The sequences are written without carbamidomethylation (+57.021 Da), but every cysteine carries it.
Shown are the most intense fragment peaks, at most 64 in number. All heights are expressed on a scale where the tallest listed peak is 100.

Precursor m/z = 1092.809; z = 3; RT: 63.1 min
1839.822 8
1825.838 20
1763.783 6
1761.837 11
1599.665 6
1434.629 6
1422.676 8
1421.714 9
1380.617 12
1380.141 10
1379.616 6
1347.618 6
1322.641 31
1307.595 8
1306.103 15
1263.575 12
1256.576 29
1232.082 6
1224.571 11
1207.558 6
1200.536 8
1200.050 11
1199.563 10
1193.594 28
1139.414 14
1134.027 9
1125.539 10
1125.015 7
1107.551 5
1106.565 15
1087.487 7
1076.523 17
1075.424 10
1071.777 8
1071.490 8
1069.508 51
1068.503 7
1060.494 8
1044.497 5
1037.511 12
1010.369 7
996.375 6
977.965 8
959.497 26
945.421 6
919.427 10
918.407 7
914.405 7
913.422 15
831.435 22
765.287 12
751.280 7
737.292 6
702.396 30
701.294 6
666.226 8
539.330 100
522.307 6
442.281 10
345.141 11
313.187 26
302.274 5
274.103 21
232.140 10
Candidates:
#1 TGD[Methyl]ACM[Oxidation]VNMEPSKPM[Oxidation]CVESFQEYPPLGR (leaning)
#2 TGDACM[Oxidation]VNMEPSK[Methyl]PM[Oxidation]CVESFQEYPPLGR (doubtful)
These differ only in where the modification sits.
What each peak is for the leading candidate:
y2	232.140
PSK internal	313.187
y4	442.281
y5-NH3	522.307
y5	539.330
b6	666.226
b7-CH4SO	701.294
y6	702.396
b7	765.287
y7	831.435
y15^2+	913.422
y8	959.497
b9	1010.369
y18-CH4SO^2+	1037.511
y18-H2O^2+	1060.494
y18^2+	1069.508
b10-CH4SO	1075.424
y9	1106.565
y19-H2O^2+	1125.015
y19^2+	1134.027
b10	1139.414
y10	1193.594
y20^2+	1199.563
y21-CH4SO^2+	1224.571
y21^2+	1256.576
y22^2+	1306.103
y11	1322.641
y23-CH4SO^2+	1347.618
y23^2+	1379.616
y12	1421.714
y15-CH4SO	1761.837
y15	1825.838

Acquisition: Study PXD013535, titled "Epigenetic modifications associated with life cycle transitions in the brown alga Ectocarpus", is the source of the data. Taxon: Ectocarpus siliculosus. The sample: strain: Ec32; material: histones from isolated nuclei; extract: acid-extracted histones, SDS-PAGE gel band, protease digest. Protease for the digest: trypsin. These are HCD spectra acquired on Q Exactive HF-X.